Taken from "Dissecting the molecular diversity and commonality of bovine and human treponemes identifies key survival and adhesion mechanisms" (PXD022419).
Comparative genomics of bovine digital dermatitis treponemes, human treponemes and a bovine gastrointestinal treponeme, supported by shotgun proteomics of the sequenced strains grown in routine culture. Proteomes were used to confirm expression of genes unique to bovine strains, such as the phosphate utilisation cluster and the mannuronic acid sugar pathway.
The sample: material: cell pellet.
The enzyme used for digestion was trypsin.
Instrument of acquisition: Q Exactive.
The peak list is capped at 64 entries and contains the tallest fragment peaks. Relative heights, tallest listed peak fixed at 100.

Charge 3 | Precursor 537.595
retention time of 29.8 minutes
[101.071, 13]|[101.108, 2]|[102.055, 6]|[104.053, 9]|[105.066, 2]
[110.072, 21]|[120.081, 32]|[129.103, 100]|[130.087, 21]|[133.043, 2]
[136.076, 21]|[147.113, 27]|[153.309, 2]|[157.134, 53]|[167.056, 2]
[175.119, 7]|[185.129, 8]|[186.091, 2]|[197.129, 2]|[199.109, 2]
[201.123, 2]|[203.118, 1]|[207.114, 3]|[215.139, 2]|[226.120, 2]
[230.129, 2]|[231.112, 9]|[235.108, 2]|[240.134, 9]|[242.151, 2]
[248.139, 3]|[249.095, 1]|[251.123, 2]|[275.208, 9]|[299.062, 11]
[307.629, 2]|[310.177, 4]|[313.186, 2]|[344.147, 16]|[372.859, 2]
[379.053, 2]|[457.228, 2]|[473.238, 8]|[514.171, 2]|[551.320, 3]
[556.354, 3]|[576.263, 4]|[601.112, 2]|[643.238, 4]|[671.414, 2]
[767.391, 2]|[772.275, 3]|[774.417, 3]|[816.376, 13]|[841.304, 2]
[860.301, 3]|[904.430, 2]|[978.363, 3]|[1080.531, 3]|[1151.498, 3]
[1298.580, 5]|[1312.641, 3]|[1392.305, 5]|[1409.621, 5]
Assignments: imm(Q) 101.071, imm(K) 101.108, imm(E) 102.055, imm(H) 110.072, imm(F) 120.081, y_1-H2O 129.103, y_1-NH3 130.087, imm(C(cam)) 133.043, y_1 147.113, a_2 157.134, b_2 185.129, y_2 275.208, b_3 313.186, SC(cam)HE internal 514.171, y_4 551.320, y_9++ 576.263, y_6 767.391, y_9 1151.498, y_10 1298.580, y_11-NH3 1409.621
Top candidate: AIQFSC(cam)HESFEKK 0.99
Modified residues: carbamidomethylation on C6 | Backbone bonds with an ion: 7 of 12 | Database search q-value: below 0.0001 | Source protein: ATP-grasp domain-containing protein (TPHV1_10085, A0A0B7GSD6) | Residues: 164-176 | Precursor neutral mass: 1609.763 Da